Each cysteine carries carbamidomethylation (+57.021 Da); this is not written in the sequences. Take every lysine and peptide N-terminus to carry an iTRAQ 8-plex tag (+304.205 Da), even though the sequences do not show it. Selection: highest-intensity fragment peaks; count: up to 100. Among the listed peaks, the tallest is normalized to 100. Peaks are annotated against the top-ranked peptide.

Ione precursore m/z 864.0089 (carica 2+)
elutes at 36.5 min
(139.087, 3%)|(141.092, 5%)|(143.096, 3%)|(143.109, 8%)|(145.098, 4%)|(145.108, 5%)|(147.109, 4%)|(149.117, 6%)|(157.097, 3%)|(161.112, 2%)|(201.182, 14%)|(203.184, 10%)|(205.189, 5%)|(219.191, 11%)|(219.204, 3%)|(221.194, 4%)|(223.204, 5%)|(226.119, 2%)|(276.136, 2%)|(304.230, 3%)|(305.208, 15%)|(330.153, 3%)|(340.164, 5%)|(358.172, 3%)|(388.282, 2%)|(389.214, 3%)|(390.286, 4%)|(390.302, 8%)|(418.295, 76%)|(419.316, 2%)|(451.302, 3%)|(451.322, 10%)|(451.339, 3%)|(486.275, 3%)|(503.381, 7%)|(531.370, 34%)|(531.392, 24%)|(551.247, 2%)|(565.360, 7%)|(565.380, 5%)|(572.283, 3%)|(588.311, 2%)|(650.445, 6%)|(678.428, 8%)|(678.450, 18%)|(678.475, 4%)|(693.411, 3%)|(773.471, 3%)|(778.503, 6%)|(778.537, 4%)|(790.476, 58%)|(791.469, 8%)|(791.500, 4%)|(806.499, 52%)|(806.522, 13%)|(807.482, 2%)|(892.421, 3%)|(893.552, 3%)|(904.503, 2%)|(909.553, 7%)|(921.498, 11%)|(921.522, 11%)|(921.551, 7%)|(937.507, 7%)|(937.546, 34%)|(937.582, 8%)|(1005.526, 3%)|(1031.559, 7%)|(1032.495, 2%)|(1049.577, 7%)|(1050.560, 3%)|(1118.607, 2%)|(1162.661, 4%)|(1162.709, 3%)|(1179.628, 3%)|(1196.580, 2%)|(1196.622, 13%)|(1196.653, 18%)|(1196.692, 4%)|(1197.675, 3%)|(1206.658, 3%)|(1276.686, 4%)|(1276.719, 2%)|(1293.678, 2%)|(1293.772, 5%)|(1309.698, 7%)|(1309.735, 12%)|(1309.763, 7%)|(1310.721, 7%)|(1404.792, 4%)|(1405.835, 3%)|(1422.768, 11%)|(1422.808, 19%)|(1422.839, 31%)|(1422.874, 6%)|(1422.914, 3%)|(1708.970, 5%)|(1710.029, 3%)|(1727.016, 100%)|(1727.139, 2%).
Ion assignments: internal PQN = 340.164; a1 = 390.302; b1 = 418.295; y1 = 451.322; a2 = 503.381; y2 = 565.360; a3 = 650.445; b3 = 678.450; y3 = 693.411; y4 = 790.476; b4 = 806.499; y5-NH3 = 904.503; a5 = 909.553; y5 = 921.522; b5 = 937.546; y6 = 1049.577; b7 = 1162.661; y7-NH3 = 1179.628; y7 = 1196.653; b8 = 1276.686; y8 = 1309.735; prec = 1727.016
Proposed sequence: LIFQMPQNK, 99%
PTMs: only the fixed ones
Calculated monoisotopic mass: 1726.0061 Da
Precursor mass error: -1.7 ppm
Backbone bonds with an ion: 8 of 8
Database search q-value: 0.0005
Order not shown by the fragments: none

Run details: Species sampled: Felis catus. Sample conditions: time: 7 days post-infection. Proteins were subjected to digestion with trypsin. Analysis was carried out on TripleTOF 5600.